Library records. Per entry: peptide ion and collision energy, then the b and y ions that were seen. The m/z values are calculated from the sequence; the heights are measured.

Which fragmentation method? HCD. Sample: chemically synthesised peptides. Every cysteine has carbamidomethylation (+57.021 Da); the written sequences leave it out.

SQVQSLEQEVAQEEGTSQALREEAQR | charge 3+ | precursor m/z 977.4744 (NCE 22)
{175.119, 0.01} "y1"
{216.098, 1.00} "b2"
{303.178, 0.01} "y2"
{315.166, 0.56} "b3"
{374.215, 0.01} "y3"
{394.704, 0.02} "y6++"
{443.225, 0.31} "b4"
{451.246, 0.01} "y7++"
{486.765, 0.01} "y8++"
{503.257, 0.01} "y4"
{530.257, 0.16} "b5"
{550.794, 0.01} "y9++"
{594.310, 0.02} "y10++"
{643.341, 0.17} "b6"
{644.834, 0.01} "y11++"
{673.345, 0.07} "y12++"
{737.866, 0.06} "y13++"
{772.384, 0.11} "b7"
{802.387, 0.09} "y14++"
{866.416, 0.15} "y15++"
{900.442, 0.12} "b8"
{901.935, 0.33} "y16++"
{951.469, 0.25} "y17++"
{1015.991, 0.25} "y18++"
{1029.485, 0.05} "b9"
{1080.020, 0.34} "y19++"
{1128.553, 0.05} "b10"
{1144.541, 0.62} "y20++"
{1199.590, 0.03} "b11"
{1201.083, 0.25} "y21++"
{1244.599, 0.71} "y22++"
{1279.104, 0.01} "b23++"
{1308.628, 0.47} "y23++"
{1327.649, 0.01} "b12"
{1358.163, 0.30} "y24++"
{1378.652, 0.01} "b25++"
{1456.691, 0.01} "b13"
{1585.734, 0.01} "b14"

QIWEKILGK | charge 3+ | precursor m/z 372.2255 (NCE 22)
{147.113, 0.09} "y1"
{159.113, 0.02} "y3++"
{204.134, 0.28} "y2"
{215.655, 0.06} "y4++"
{242.150, 0.03} "b2"
{279.702, 0.14} "y5++"
{317.218, 0.42} "y3"
{344.224, 0.16} "y6++"
{430.302, 0.22} "y4"
{437.263, 1.00} "y7++"
{484.782, 0.10} "b8++"
{493.805, 0.10} "y8++"
{558.397, 0.11} "y5"
{685.367, 0.01} "b5"
{687.440, 0.11} "y6"
{873.519, 0.03} "y7"

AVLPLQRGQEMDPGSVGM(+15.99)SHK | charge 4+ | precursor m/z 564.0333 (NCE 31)
{147.113, 0.16} "y1"
{171.113, 0.74} "b2"
{284.197, 0.17} "b3"
{288.134, 0.04} "y5++"
{337.668, 0.05} "y6++"
{371.204, 0.03} "y3"
{381.184, 0.05} "y7++"
{458.221, 1.00} "y9++"
{515.735, 0.10} "y10++"
{518.239, 0.04} "y4"
{575.261, 0.36} "y5"
{624.961, 0.08} "y17+++"
{657.312, 0.67} "y18+++"
{674.329, 0.19} "y6"
{695.007, 0.15} "y19+++"
{818.383, 0.21} "y8"
{880.396, 0.08} "y16++"
{915.435, 0.44} "y9"
{936.938, 0.05} "y17++"
{1030.462, 0.10} "y10"

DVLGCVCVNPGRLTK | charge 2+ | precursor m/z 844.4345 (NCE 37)
{147.113, 0.08} "y1"
{215.103, 0.67} "b2"
{248.160, 0.07} "y2"
{328.187, 0.22} "b3"
{361.245, 0.05} "y3"
{385.208, 0.17} "b4"
{517.346, 0.05} "y4"
{522.785, 0.05} "y9++"
{545.239, 0.10} "b5"
{572.319, 0.02} "y10++"
{574.367, 0.06} "y5"
{644.307, 0.04} "b6"
{652.334, 0.06} "y11++"
{671.420, 0.88} "y6"
{680.845, 0.11} "y12++"
{737.387, 0.06} "y13++"
{785.463, 0.57} "y7"
{804.338, 0.02} "b7"
{884.531, 0.39} "y8"
{1044.562, 1.00} "y9"
{1143.630, 0.47} "y10"
{1303.661, 0.17} "y11"
{1327.625, 0.02} "b12"
{1360.682, 0.52} "y12"
{1473.766, 0.08} "y13"

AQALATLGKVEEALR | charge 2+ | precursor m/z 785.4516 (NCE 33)
{175.119, 0.12} "y1"
{200.103, 0.64} "b2"
{271.140, 1.00} "b3"
{288.203, 0.02} "y2"
{359.240, 0.12} "y3"
{384.224, 0.18} "b4"
{422.748, 0.01} "y7++"
{451.259, 0.04} "y8++"
{455.261, 0.07} "b5"
{488.283, 0.12} "y4"
{507.801, 0.04} "y9++"
{556.309, 0.06} "b6"
{558.325, 0.09} "y10++"
{593.843, 0.15} "y11++"
{617.325, 0.12} "y5"
{650.385, 0.18} "y12++"
{669.393, 0.02} "b7"
{685.904, 0.25} "y13++"
{716.394, 0.21} "y6"
{726.414, 0.01} "b8"
{749.933, 0.04} "y14++"
{844.489, 0.15} "y7"
{854.509, 0.01} "b9"
{901.510, 0.84} "y8"
{953.578, 0.02} "b10"
{1014.594, 0.40} "y9"
{1082.620, 0.01} "b11"
{1115.642, 0.59} "y10"
{1186.679, 0.62} "y11"
{1211.663, 0.01} "b12"
{1299.763, 0.17} "y12"
{1370.800, 0.23} "y13"
{1395.784, 0.01} "b14"

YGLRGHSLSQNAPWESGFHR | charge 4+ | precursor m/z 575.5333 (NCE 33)
{156.593, 0.02} "y2++"
{175.119, 0.26} "y1"
{221.092, 0.02} "b2"
{258.638, 0.02} "y4++"
{302.154, 0.14} "y5++"
{312.178, 0.10} "y2"
{342.682, 0.07} "b6++"
{386.198, 0.18} "b7++"
{405.207, 0.07} "b11+++"
{428.886, 0.03} "b12+++"
{442.741, 0.11} "b8++"
{459.246, 0.11} "y3"
{459.714, 0.02} "y7++"
{486.257, 0.14} "b9++"
{490.277, 0.05} "b4"
{508.241, 0.24} "y8++"
{516.268, 0.25} "y4"
{550.286, 0.36} "b10++"
{566.278, 0.06} "b15+++"
{603.300, 0.87} "y5"
{607.307, 1.00} "b11++"
{642.826, 0.84} "b12++"
{684.358, 0.14} "b6"
{691.352, 0.11} "b13++"
{708.326, 0.02} "y12++"
{732.342, 0.59} "y6"
{771.390, 0.12} "b7"
{784.392, 0.07} "b14++"
{884.474, 0.10} "b8"
{918.422, 0.32} "y7"
{971.506, 0.03} "b9"
{1015.474, 0.34} "y8"
{1284.644, 0.06} "b12"

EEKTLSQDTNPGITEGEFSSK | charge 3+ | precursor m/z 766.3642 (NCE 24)
{147.113, 0.04} "y1"
{259.092, 0.02} "b2"
{321.177, 0.05} "y3"
{442.703, 0.03} "y8++"
{466.222, 0.02} "b8++"
{468.245, 0.05} "y4"
{488.235, 0.02} "b4"
{499.245, 0.03} "y9++"
{516.746, 0.05} "b9++"
{573.767, 0.06} "b10++"
{576.283, 1.00} "y11++"
{597.288, 0.03} "y5"
{601.319, 0.09} "b5"
{633.304, 0.12} "y12++"
{650.804, 0.11} "b12++"
{654.309, 0.22} "y6"
{688.351, 0.02} "b6"
{707.346, 0.09} "b13++"
{757.870, 0.15} "b14++"
{783.352, 0.19} "y7"
{816.410, 0.03} "b7"
{822.392, 0.02} "b15++"
{884.400, 0.70} "y8"
{931.437, 0.06} "b8"
{997.484, 0.13} "y9"
{1020.000, 0.02} "y19++"
{1032.474, 0.06} "b19++"
{1032.484, 0.06} "b9"
{1054.505, 0.19} "y10"
{1146.527, 0.28} "b10"
{1151.558, 0.45} "y11"
{1265.601, 0.06} "y12"
{1300.602, 0.04} "b12"

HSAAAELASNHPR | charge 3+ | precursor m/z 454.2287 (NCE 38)
{175.119, 0.40} "y1"
{225.098, 0.51} "b2"
{272.172, 0.70} "y2"
{284.130, 0.07} "b6++"
{296.135, 0.18} "b3"
{305.656, 0.10} "y5++"
{341.175, 0.14} "y6++"
{367.172, 0.36} "b4"
{409.231, 0.26} "y3"
{438.210, 0.49} "b5"
{523.274, 0.25} "y4"
{567.252, 1.00} "b6"
{610.306, 0.84} "y5"
{680.336, 0.19} "b7"
{681.343, 0.89} "y6"
{794.427, 0.22} "y7"
{923.469, 0.08} "y8"

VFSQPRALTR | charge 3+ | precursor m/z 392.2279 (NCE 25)
{175.119, 0.11} "y1"
{247.144, 0.04} "b2"
{357.224, 0.03} "y6++"
{421.254, 0.02} "y7++"
{464.770, 1.00} "y8++"
{538.304, 0.98} "y9++"

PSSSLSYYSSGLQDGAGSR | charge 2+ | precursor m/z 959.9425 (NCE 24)
{175.119, 0.07} "y1"
{185.092, 0.11} "b2"
{272.124, 0.11} "b3"
{319.172, 0.19} "y3"
{359.156, 0.19} "b4"
{390.210, 0.06} "y4"
{447.231, 0.46} "y5"
{472.240, 0.31} "b5"
{559.272, 0.25} "b6"
{562.258, 0.23} "y6"
{690.317, 0.25} "y7"
{722.336, 0.21} "b7"
{780.868, 0.04} "y15++"
{803.401, 0.14} "y8"
{860.422, 0.43} "y9"
{867.900, 0.10} "y17++"
{885.399, 0.29} "b8"
{947.454, 0.56} "y10"
{972.431, 0.14} "b9"
{1034.486, 1.00} "y11"
{1059.463, 0.06} "b10"
{1116.484, 0.04} "b11"
{1197.549, 0.91} "y12"
{1229.568, 0.07} "b12"
{1357.627, 0.06} "b13"
{1360.613, 0.53} "y13"
{1447.645, 0.85} "y14"
{1472.654, 0.12} "b14"
{1560.729, 0.11} "y15"
{1600.713, 0.04} "b16"
{1647.761, 0.08} "y16"